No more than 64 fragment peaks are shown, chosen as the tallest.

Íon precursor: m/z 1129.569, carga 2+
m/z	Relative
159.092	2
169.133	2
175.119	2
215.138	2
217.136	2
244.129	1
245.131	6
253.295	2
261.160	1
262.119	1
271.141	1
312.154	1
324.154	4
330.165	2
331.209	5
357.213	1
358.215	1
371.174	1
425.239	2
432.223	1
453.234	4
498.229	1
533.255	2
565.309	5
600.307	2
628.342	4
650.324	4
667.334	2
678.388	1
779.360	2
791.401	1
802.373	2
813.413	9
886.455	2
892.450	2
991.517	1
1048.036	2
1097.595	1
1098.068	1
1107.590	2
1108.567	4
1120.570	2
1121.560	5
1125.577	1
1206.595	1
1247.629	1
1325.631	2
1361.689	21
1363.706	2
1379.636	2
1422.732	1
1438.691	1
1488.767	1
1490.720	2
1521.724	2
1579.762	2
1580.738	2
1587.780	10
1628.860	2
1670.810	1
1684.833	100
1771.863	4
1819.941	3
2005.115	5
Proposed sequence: LMLESPPEPC[+57.0215]LVLEGFDVGR, probable
PTMs: carbamidomethylation on C10
Formula: C100H160N24O31S2
Share of listed intensity explained: 63%
Cleavages seen: 13 of 19
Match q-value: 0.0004
Source protein: Gelsolin-like domain-containing protein (NEMVEDRAFT_v1g221469, A7T2N1)
Observed mass: 2257.123 Da
Marked peaks: y1 at 175.119 | a2 at 217.136 | b2 at 245.131 | internal-LES-H2O at 312.154 | internal-PPE at 324.154 | internal-LES at 330.165 | y3 at 331.209 | b3 at 358.215 | internal-PC[+57.0215]L at 371.174 | y6 at 650.324 | y7 at 779.360 | y8 at 892.450 | y9 at 991.517 | y12 at 1361.689 | y13 at 1490.720 | y14 at 1587.780 | y15 at 1684.833 | y16 at 1771.863

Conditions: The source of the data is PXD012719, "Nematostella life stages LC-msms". Sample: Nematostella vectensis. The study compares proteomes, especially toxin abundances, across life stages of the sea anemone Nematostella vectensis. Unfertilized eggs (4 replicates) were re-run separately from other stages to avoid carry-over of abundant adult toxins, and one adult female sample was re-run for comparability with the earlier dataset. Proteins were digested with trypsin. The instrument was Q Exactive. Note that fragments of known charge are reported as if singly charged.